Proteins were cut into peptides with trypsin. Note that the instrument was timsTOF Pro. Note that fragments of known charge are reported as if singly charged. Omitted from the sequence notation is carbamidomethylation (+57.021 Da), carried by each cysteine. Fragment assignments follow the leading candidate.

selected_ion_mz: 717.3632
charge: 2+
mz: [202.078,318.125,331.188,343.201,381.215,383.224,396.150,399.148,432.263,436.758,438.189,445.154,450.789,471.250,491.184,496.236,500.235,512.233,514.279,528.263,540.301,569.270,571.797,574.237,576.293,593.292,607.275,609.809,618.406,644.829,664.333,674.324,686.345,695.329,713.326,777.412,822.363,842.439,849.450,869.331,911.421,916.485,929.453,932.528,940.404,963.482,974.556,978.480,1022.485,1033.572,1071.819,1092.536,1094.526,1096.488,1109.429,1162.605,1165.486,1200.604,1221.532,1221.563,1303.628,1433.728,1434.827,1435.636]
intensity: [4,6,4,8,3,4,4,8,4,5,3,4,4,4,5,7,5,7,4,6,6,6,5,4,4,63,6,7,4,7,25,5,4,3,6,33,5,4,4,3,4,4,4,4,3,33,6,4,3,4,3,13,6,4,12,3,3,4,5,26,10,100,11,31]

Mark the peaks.
y3 at 381.215; y4 at 496.236; y5 at 593.292; y6 at 664.333; y7 at 777.412; y9 at 963.482; y10 at 1092.536; y11 at 1221.563; b4 at 471.250; y12-NH3 at 1303.628; prec at 1433.728

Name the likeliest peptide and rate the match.
LVEEN(deam)ALAPDFSK
Certainty: 85%